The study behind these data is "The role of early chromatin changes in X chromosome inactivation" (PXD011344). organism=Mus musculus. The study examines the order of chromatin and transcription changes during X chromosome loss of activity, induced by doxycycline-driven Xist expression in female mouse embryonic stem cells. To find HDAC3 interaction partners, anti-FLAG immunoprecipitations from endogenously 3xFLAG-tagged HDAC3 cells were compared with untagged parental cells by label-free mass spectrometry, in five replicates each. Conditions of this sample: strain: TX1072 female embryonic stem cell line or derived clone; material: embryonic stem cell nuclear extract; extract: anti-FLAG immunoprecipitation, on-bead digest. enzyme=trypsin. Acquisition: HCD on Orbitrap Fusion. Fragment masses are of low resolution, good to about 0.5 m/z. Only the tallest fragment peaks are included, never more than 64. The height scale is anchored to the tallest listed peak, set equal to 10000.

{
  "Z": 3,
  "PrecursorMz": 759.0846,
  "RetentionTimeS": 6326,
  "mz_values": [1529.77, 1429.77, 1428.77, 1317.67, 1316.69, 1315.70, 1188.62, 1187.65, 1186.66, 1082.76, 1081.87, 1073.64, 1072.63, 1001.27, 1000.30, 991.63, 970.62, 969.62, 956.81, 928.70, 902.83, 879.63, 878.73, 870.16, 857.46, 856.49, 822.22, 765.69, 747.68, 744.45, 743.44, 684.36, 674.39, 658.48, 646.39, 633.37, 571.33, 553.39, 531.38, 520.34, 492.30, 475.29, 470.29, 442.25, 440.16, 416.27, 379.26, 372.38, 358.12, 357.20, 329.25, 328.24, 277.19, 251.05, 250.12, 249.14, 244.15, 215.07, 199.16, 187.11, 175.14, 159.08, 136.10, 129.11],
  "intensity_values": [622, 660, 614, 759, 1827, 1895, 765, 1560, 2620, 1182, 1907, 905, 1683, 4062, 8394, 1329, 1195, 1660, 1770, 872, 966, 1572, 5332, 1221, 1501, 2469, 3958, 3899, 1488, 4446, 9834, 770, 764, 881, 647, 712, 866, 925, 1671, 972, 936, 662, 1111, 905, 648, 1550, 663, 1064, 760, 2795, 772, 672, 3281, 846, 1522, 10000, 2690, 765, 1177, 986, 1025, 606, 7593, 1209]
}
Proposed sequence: LYSGVLITLENCLLPDDKLR
Confidence: 0.99
Theoretical neutral mass: 2274.2294 Da
Precursor error: +1.1 ppm
Share of listed intensity explained: 71%
Bonds covered: 17 of 19
From protein: Cyclin-L2 (Ccnl2, Q9JJA7)
Neutral mass: 2274.232 Da
Order not fixed by the main ion series: G4-V5, K18-L19
Labelled peaks: y1 175.14; y3 416.27; y4 531.38; y5 646.39; y6 743.44; y6++ 372.38; y7 856.49; y8 969.62; y9 1072.63; y10 1186.66; y11 1315.70; y11++ 658.48; y12 1428.77; y13 1529.77; y13++ 765.69; y14++ 822.22; y15++ 878.73; y17++ 956.81; y18++ 1000.30; y19++ 1081.87; b2 277.19; b5 520.34; b6 633.37; a2 249.14; a5 492.30; Y immonium 136.10; y6 isotope 744.45; y7 isotope 857.46; y8 isotope 970.62; y9 isotope 1073.64; y10 isotope 1187.65; y11 isotope 1316.69; y12 isotope 1429.77